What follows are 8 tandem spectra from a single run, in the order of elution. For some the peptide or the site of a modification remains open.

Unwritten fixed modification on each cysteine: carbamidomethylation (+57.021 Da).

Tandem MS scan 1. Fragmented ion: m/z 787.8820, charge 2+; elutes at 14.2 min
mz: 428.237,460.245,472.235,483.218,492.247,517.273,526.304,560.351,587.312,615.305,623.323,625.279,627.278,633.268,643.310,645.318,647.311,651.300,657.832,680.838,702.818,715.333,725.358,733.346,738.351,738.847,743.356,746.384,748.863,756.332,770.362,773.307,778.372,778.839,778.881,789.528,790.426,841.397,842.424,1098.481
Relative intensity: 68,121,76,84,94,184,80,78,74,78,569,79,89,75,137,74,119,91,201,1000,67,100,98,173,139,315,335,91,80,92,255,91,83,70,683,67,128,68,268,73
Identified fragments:
517.27 y_4
733.35 y_6
623.32 y_11^2
680.84 y_12^2
738.35 y_13^2
743.36 b_7
842.42 b_8
715.33 y_6-H2O
778.88 prec-H2O^2
Peptide call: VDN[+0.9840]GLDKVSENQQK
How sure: 85%
Runners-up: -
Intensity explained: 52%
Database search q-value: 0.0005

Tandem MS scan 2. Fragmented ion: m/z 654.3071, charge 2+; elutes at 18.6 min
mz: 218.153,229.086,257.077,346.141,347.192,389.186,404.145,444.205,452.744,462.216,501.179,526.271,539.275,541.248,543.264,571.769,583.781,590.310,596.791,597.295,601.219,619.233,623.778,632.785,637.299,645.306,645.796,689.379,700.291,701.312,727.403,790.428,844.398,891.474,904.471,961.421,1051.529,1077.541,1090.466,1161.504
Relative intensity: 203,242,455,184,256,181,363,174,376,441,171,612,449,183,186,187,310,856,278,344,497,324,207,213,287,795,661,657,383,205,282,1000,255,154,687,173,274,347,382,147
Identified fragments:
218.15 y_2
347.19 y_3
462.22 y_4
590.31 y_5
689.38 y_6
790.43 y_7
904.47 y_8
452.74 y_8^2
1051.53 y_9
526.27 y_9^2
583.78 y_10^2
257.08 b_2
404.15 b_3
619.23 b_5
961.42 b_8
1090.47 b_9
1161.50 b_10
444.21 y_4-H2O
601.22 b_5-H2O
700.29 b_6-H2O
229.09 a_2
645.31 prec-H2O^2
645.80 prec-NH3^2
Peptide call: [+26.0157]-DDFNTVKDEAK
How sure: 85%
Runners-up: -
Intensity explained: 71%
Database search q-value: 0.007

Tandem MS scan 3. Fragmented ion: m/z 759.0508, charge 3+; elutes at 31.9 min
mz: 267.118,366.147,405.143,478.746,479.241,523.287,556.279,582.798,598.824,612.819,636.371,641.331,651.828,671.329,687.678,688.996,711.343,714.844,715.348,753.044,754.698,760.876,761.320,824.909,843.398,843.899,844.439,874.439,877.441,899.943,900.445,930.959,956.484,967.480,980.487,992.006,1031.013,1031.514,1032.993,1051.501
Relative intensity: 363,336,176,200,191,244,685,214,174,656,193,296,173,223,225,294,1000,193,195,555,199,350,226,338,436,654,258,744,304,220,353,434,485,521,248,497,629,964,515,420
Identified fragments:
523.29 y_4
636.37 y_5
1051.50 y_9
582.80 y_10^2
556.28 b_10^2
612.82 b_11^2
641.33 b_12^2
753.04 prec-H2O^3
Peptide call: ANKGPHYTLEIGN[+0.9840]DQIFQTK
How sure: 45%
Runners-up: ANKGPHYTLEIGNDQ[+0.9840]IFQTK, 40%
Too few site-determining ions to place the modification firmly.

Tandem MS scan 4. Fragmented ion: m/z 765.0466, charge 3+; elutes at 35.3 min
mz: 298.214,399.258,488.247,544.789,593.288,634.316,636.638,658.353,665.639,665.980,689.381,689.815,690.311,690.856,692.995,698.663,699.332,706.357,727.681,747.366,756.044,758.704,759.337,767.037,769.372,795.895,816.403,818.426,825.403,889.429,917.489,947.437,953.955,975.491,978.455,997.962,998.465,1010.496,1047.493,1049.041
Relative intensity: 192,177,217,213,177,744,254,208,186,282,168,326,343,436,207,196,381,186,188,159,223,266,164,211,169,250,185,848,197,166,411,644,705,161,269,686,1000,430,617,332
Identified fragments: none made
Peptide call: unidentified

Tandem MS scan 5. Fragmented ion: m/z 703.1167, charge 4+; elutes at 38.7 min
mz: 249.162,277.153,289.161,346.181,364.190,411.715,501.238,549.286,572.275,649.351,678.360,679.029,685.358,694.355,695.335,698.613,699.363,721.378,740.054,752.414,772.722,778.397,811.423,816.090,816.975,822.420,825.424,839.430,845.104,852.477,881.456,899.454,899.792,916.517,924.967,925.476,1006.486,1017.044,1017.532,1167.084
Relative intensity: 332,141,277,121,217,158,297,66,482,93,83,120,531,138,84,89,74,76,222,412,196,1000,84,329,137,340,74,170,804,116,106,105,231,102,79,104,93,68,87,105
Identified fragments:
289.16 y_2
501.24 y_4
572.28 y_5
685.36 y_6
822.42 y_7
411.72 y_7^2
752.41 y_14^2
649.35 y_18^3
1017.04 y_19^2
678.36 y_19^3
740.05 y_21^3
1167.08 y_22^2
778.40 y_22^3
816.09 y_23^3
845.10 y_24^3
899.45 y_25^3
277.15 b_2
249.16 a_2
698.61 prec-H2O^4
899.79 y_25^3+i
Peptide call: LYSIN[+0.9840]GQSDQAKPSVLTALHLAPDNR
How sure: 70%
Runners-up: -

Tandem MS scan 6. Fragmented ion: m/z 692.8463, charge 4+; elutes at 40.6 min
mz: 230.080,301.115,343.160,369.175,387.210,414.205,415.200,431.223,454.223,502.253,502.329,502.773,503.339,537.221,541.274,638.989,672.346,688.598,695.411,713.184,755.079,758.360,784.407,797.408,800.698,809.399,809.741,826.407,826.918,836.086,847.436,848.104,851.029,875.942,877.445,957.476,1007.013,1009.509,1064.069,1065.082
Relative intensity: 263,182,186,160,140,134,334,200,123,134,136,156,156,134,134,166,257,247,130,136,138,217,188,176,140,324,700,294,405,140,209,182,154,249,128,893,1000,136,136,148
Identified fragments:
502.33 y_4
826.41 y_14^2
875.94 y_15^2
957.48 y_16^2
1007.01 y_17^2
809.40 y_21^3
230.08 b_3
343.16 b_4
688.60 prec-NH3^4
301.12 internal-NN[+0.9840]A
Peptide call: GGDLNN[+0.9840]AIVYVDKEISESTMENLKK
How sure: 45%
Runners-up: GGDLN[+0.9840]NAIVYVDKEISESTMENLKK, 30%; GGDLNNAIVYVDKEISESTMENLKK isolated at M+1, 10%

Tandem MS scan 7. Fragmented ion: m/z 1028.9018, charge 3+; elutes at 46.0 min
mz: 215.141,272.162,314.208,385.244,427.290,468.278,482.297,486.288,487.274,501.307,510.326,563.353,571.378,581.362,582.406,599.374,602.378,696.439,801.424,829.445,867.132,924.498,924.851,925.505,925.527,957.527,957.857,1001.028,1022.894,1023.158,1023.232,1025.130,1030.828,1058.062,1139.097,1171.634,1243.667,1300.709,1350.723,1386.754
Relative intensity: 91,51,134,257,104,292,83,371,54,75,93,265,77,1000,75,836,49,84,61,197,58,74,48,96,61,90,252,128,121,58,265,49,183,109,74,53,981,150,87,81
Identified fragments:
1243.67 y_23^2
1350.72 y_25^2
924.50 y_26^3
957.53 y_27^3
215.14 b_2
314.21 b_3
385.24 b_4
486.29 b_5
599.37 b_6
696.44 b_7
468.28 b_5-H2O
581.36 b_6-H2O
571.38 a_6
1022.89 prec-H2O^3
1023.23 prec-NH3^3
272.16 internal-VAT
957.86 y_27^3+i
Peptide call: TLVATLPLYLNALTGN[+0.9840]GVHLVTVNDYLAK
How sure: 35%
Runners-up: TLVATLPLYLN[+0.9840]ALTGNGVHLVTVNDYLAK, 10%; TLVATLPLYLNALTGNGVHLVTVN[+0.9840]DYLAK, 5%
Too few site-determining ions to place the modification firmly.

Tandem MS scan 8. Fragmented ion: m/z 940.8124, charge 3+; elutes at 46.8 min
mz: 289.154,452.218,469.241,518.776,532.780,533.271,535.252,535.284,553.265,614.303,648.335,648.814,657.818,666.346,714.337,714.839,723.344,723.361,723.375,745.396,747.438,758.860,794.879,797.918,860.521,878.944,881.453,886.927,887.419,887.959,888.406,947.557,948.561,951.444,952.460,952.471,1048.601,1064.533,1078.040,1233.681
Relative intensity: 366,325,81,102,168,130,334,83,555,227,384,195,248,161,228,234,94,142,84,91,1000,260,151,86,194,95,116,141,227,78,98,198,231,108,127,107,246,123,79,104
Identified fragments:
747.44 y_7
860.52 y_8
947.56 y_9
1048.60 y_10
1233.68 y_12
878.94 y_17^2
1078.04 y_21^2
289.15 b_2
452.22 b_3
553.27 b_4
666.35 b_5
723.38 b_6
951.44 b_8
1064.53 b_9
745.40 y_15-NH3^2
535.25 b_4-H2O
648.34 b_5-H2O
948.56 y_9+i
Peptide call: [+26.0157]-VYYTIGNNIYSMAANATSLPATALFK
How sure: 40%
Runners-up: -

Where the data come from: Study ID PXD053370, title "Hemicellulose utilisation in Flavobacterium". The sample comes from Flavobacterium sp. F52. Digestion protease: trypsin. Tandem mass spectra were obtained on Orbitrap Fusion.